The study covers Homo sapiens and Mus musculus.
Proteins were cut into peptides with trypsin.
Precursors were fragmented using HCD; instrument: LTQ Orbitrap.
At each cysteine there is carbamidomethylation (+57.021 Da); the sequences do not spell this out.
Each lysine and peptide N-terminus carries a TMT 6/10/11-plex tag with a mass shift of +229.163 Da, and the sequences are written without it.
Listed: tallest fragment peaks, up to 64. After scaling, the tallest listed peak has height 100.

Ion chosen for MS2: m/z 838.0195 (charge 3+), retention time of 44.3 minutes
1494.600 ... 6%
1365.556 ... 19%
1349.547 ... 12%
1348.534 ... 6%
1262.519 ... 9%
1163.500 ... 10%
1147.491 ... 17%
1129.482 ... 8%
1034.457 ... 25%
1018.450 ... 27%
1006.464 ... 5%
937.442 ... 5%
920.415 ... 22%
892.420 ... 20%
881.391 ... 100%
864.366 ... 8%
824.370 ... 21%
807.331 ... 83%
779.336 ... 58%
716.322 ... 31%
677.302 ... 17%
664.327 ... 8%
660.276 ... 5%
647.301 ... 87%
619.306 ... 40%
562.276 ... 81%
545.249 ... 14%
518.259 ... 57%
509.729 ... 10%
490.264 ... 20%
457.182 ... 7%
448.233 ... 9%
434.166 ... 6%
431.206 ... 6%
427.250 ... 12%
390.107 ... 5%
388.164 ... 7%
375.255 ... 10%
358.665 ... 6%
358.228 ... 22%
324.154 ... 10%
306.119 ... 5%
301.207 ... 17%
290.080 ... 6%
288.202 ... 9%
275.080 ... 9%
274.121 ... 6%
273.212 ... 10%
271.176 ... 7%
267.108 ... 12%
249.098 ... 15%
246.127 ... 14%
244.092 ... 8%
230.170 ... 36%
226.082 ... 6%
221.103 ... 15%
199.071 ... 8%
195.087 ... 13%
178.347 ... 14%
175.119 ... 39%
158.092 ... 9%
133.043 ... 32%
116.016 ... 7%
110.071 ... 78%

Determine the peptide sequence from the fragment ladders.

Converting the precursor at m/z 838.0195 (3+) to neutral mass gives 2511.037 Da.

y series from the C-terminal end, starting value H2O + H+ (19.018):
y1 175.119: +156.101 = R
y2 288.202: +113.083 = L/I
y3 448.233: +160.031 = C(+57.02)
y4 562.276: +114.043 = N
y5 677.302: +115.026 = D
y6 824.370: +147.068 = F
y7 881.391: +57.021 = G
y8 1018.450: +137.059 = H
y9 1147.491: +129.041 = E
y10 1262.519: +115.028 = D
y11 1349.547: +87.028 = S
What is left from the last y ion to MH+: 1162.50 = unidentified residues

b ladder (N-terminus first), start = proton (1.007):
b1 301.207: +300.200 = A with the terminal +229.16
b2 358.228: +57.021 = G
b3 518.259: +160.031 = C(+57.02)
b4 647.301: +129.042 = E
b5 807.331: +160.030 = C(+57.02)
b6 920.415: +113.084 = L/I
b7 1034.457: +114.042 = N
b8 1163.500: +129.043 = E
b10 1365.556: +202.056 = perhaps D + S (order unknown)
b11 1494.600: +129.044 = E

The assignment is AGCECLNESDEHGFDNCLR, and calculation gives its mass as 2511.042 Da. Note that the steps do not separate L from I.

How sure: confident, 99%
Annotation: 110.07 [imm. H], 133.04 [imm. C(cam)], 158.09 [y1-17], 175.12 [y1], 195.09 [internal HG], 226.08 [internal NE-18], 230.17 [whole tag], 244.09 [internal NE], 246.13 [internal CL-28], 249.10 [internal EH-18], 267.11 [internal EH], 271.18 [y2-17], 273.21 [a1], 274.12 [internal CL], 275.08 [internal NC], 288.20 [y2], 290.08 [internal CE], 301.21 [b1], 358.23 [b2], 388.16 [internal CLN], 390.11 [internal DNC], 431.21 [y3-17], 434.17 [internal GFDN], 448.23 [y3], 457.18 [internal HGFD], 490.26 [a3], 509.73 [y8^2], 518.26 [b3], 545.25 [y4-17], 562.28 [y4], 619.31 [a4], 647.30 [b4], 660.28 [y5-17], 677.30 [y5], 779.34 [a5], 807.33 [b5], 824.37 [y6], 864.37 [y7-17], 881.39 [y7], 892.42 [a6], 920.42 [b6], 1006.46 [a7], 1018.45 [y8], 1034.46 [b7], 1129.48 [y9-18], 1147.49 [y9], 1163.50 [b8], 1262.52 [y10], 1348.53 [b10-17], 1349.55 [y11], 1365.56 [b10], 1494.60 [b11]